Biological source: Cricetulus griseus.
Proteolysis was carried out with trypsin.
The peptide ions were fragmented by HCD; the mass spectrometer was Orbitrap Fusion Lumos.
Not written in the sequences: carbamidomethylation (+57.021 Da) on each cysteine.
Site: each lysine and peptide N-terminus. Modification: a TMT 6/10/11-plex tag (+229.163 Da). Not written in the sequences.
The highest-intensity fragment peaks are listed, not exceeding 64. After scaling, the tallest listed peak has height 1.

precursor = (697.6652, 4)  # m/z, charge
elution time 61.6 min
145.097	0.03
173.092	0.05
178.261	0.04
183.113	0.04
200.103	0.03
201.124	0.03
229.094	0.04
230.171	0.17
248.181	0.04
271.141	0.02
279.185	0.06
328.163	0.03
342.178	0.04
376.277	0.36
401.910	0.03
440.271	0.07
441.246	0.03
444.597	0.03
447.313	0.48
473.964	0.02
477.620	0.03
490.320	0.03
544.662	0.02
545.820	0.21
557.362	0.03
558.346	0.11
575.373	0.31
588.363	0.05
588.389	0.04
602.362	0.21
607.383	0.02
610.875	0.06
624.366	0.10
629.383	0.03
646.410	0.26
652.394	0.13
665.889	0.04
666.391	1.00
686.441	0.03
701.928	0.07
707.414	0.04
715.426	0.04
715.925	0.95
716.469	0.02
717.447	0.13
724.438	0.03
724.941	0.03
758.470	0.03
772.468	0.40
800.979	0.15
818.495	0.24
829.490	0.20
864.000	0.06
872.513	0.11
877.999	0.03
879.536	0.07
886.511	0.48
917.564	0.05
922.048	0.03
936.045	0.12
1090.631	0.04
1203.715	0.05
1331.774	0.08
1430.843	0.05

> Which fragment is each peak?
- b7++, 666.391
- b8++, 715.925
- b12++, 886.511
- y2, 447.313
- b9++, 772.468
- y1, 376.277
- y3, 575.373
- y4, 646.410
- y6, 818.495
- b6++, 602.362
- b5++, 545.820
- b11++, 829.490
- whole tag, 230.171
- b10++, 800.979
- y5, 717.447
- b13++, 936.045
- y3-NH3, 558.346
- b7, 1331.774
- b3++, 440.271
- b3, 879.536
- b8, 1430.843
- TA internal, 173.092
- b6, 1203.715
- y7, 917.564
- b8-NH3++, 707.414
- IGGN internal, 342.178
- GGN internal, 229.094
- b5, 1090.631
- VT-H2O internal, 183.113
- GGNV internal, 328.163
- AQ internal, 200.103
- TA-CO internal, 145.097
- y4-NH3, 629.383
- b12-NH3++, 877.999
- y3-H2O, 557.362
- VT internal, 201.124
- b2, 716.469
- GNV internal, 271.141

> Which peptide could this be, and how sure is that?
* EKYPNLQVIGGNVVTAAQAK (99%)

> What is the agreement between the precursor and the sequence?
The calculated m/z comes out at 697.6639, for an error of +1.9 ppm.

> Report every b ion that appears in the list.
b2, b3, b5, b6, b7, b8, b9, b10, b11, b12 and b13.